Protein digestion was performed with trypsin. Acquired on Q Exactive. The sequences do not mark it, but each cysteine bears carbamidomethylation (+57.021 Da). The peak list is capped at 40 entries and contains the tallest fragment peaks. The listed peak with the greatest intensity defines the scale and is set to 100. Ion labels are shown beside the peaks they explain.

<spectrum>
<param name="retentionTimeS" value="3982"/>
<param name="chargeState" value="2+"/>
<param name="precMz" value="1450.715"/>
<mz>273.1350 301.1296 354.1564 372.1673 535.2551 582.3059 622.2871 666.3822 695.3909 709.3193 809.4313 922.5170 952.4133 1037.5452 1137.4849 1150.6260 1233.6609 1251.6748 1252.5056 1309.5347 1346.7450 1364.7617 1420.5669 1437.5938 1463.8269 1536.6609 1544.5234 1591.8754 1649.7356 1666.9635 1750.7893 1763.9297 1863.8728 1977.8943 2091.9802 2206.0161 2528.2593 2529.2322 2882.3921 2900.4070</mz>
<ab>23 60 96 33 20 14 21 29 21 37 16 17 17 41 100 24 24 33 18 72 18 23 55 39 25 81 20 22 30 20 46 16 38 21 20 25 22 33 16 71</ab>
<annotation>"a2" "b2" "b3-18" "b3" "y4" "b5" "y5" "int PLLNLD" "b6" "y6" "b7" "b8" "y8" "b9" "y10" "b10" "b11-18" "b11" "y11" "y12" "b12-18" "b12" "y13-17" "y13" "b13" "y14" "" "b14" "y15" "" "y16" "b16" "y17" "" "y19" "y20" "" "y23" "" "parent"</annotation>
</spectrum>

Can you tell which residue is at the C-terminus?
K, that is, lysine.

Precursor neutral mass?
2899.415 Da [(m/z − 1.00728) × 2].

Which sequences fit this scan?
HYAPLLNLDLTIVQGDGQNESSCLDK
Confidence in the match: 0.99

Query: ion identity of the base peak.
The signal at m/z 1137.4849 is annotated y10: the last 10 residues (GQNESSCLDK), charge 1+.

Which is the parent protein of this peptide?
Glucose/galactose-binding lipoprotein (mglB, A0A0B7GVQ8, Treponema phagedenis), residues 346 to 371; it is shared, with other genes numbering 1.

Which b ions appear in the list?
b2, b3, b5, b6, b7, b8, b9, b10, b11, b12, b13, b14 and b16.